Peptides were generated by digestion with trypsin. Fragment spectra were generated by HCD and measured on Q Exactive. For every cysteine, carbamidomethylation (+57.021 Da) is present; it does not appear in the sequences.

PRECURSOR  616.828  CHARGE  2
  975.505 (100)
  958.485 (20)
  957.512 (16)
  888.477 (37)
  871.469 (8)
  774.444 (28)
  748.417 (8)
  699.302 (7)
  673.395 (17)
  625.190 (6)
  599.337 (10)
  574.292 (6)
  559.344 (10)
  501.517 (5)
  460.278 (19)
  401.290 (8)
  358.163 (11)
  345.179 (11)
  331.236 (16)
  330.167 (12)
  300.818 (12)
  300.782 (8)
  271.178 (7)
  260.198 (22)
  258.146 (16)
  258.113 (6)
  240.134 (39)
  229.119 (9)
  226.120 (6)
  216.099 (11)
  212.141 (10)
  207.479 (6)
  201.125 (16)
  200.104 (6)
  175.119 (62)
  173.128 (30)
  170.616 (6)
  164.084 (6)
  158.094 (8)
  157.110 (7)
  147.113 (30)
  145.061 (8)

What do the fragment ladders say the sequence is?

For the precursor at m/z 616.828 in charge state 2+, the neutral mass is 1231.641 Da.

From a start of water plus a proton (19.018), the y ions read from the C-terminal end:
y1 147.113: +128.095 = K
y2 260.198: +113.085 = L/I
y3 331.236: +71.038 = A
y4 460.278: +129.042 = E
y5 559.344: +99.066 = V
y6 673.395: +114.051 = N
y7 774.444: +101.049 = T
y8 888.477: +114.033 = N
y9 975.505: +87.028 = S
Gap from the last y ion to MH+: 257.14 = a gap consistent with E + K, or R + T

b-ion ladder, read starting at the N-terminus, from a single proton (1.007):
b2 145.061: +144.054 = a gap consistent with G + S
b3 258.146: +113.085 = L/I
b4 345.179: +87.033 = S

Together the steps give (144.054 Da)LSNTNVEALK, with each open stretch written as its mass. L = Leu or Ile.

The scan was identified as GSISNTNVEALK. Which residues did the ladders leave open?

The gap of 144.054 is GS, calculated 144.053.
Its calculated mass is 1231.641 Da, and the precursor gives 1231.641.

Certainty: near certain, 99%
Ions assigned: 145.061 [b2]; 147.113 [y1]; 173.128 [internal SI-28]; 201.125 [internal SI]; 216.099 [internal NT]; 229.119 [internal VE]; 240.134 [b3-18]; 258.146 [b3]; 260.198 [y2]; 331.236 [y3]; 345.179 [b4]; 460.278 [y4]; 559.344 [y5]; 673.395 [y6]; 774.444 [y7]; 871.469 [y8-17]; 888.477 [y8]; 957.512 [y9-18]; 958.485 [y9-17]; 975.505 [y9]